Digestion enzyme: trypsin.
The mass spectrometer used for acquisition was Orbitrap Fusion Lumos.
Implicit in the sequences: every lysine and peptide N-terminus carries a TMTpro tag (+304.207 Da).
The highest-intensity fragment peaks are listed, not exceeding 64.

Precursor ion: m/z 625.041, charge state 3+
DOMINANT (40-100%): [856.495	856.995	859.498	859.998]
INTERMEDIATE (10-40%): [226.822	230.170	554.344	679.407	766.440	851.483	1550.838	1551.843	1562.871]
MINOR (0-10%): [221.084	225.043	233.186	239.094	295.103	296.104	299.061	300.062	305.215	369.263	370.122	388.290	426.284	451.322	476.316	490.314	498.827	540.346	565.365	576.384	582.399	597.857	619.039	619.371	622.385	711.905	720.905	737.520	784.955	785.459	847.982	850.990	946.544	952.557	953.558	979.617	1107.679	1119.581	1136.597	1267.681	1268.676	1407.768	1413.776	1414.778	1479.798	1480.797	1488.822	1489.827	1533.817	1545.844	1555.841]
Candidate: KGGQQSGGNK
Conf.: 99%
Mods: only the fixed ones | Elemental formula: C61[13C]21H140N18[15N]6O24 | Bonds covered: 8 of 9 | Precursor neutral mass: 1872.101 Da | Order not shown by the fragments: none
Fragment annotation: 305.22 is cleaved tag; 369.26 is b1^2; 426.28 is b3^2; 451.32 is y1; 490.31 is b4^2; 554.34 is b5^2; 565.37 is y2; 597.86 is b6^2; 619.04 is precursor-H2O^3; 619.37 is precursor-NH3^3; 622.39 is y3; 679.41 is y4; 711.91 is b9^2; 737.52 is b1; 766.44 is y5; 979.62 is b4; 1107.68 is b5; 1119.58 is y9-NH3; 1136.60 is y9